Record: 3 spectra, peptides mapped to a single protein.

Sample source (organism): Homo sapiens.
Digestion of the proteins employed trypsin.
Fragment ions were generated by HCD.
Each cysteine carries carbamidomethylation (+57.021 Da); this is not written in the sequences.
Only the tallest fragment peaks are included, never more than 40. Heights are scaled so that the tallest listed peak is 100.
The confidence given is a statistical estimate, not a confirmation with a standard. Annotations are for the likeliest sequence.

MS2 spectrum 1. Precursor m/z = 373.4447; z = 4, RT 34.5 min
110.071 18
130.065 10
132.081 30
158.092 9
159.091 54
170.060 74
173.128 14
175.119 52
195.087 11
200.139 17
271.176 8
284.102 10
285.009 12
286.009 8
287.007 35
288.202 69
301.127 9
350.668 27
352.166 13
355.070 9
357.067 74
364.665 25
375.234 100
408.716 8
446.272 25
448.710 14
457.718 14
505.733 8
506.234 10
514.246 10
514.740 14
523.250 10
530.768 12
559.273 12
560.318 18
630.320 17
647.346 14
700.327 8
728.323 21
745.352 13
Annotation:
- y1 +R, 175.119
- y2 +I, 288.202
- y3 +S, 375.234
- y4 +A, 446.272
- y5 +N, 560.318
- y6 +S, 647.346
- b2 +WN, 301.127
- b6, 745.352
- b9++ +VSN, 523.250
- y1-NH3, 158.092
- y2-NH3, 271.176
- y6-NH3, 630.320
- y10-NH3++, 530.768
- b2-NH3, 284.102
- b6-NH3, 728.323
- b6-NH3++, 364.665
- b8-NH3++, 457.718
- b9-H2O++, 514.246
- b9-NH3++, 514.740
- HG internal, 195.087
- imm. H, 110.071
- imm. W, 159.091
Top candidate: WNIHGHVSNASIR
Confidence: 99%
Not ruled out: none in contention

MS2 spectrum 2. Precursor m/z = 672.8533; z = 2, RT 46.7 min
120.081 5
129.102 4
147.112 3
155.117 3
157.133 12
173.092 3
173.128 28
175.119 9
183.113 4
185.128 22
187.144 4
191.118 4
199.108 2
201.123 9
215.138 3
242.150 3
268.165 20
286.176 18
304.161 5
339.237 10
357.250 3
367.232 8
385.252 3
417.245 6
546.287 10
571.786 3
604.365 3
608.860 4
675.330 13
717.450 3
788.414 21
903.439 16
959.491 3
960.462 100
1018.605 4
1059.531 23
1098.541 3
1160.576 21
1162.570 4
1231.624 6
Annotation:
- y1 +R, 175.119
- y2 +Q(deam), 304.161
- y3 +I, 417.245
- y4 +E, 546.287
- y5 +E, 675.330
- y6 +L, 788.414
- y7 +D, 903.439
- y8 +G, 960.462
- y9 +V, 1059.531
- y10 +T, 1160.576
- y11 +A, 1231.624
- b2 +LA, 185.128
- b3 +T, 286.176
- y10-H2O++, 571.786
- b3-H2O, 268.165
- b4-H2O, 367.232
- a2, 157.133
- AT internal, 173.092
- TV-CO internal, 173.128
- TV-H2O internal, 183.113
- TV internal, 201.123
Top candidate: LATVGDLEEIQ(deam)R
Confidence: 99%
Not ruled out: none in contention

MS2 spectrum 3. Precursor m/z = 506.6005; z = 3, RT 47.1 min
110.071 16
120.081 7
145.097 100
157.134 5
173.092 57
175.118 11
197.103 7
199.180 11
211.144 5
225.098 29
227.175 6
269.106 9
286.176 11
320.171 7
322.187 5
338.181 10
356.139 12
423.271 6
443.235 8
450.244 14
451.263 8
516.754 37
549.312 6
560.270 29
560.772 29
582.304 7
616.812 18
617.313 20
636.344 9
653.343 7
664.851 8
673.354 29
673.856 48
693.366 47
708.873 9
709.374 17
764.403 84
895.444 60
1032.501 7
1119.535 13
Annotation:
- y1 +R, 175.118
- y2 +F, 322.187
- y3 +Q, 450.244
- y4 +V, 549.312
- y5 +S, 636.344
- y6 +G, 693.366
- y7 +A, 764.403
- y8 +M, 895.444
- y9 +H, 1032.501
- y9++, 516.754
- y10 +S, 1119.535
- y10++, 560.270
- y11++ +L, 616.812
- y12++ +L, 673.354
- y13++ +A, 708.873
- b2 +TA, 173.092
- b3 +L, 286.176
- y6-H2O++, 338.181
- a2, 145.097
- SH-CO internal, 197.103
- LL-CO internal, 199.180
- SH internal, 225.098
- LL internal, 227.175
- HM internal, 269.106
- SHM internal, 356.139
- LLSH internal, 451.263
- imm. H, 110.071
- imm. F, 120.081
- y10++ 13C, 560.772
- y11++ 13C, 617.313
- y12++ 13C, 673.856
Top candidate: TALLSHMAGSVQFR
Confidence: 99%
Not ruled out: none in contention

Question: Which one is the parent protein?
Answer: Gamma-tubulin complex component 6 (TUBGCP6, Q96RT7).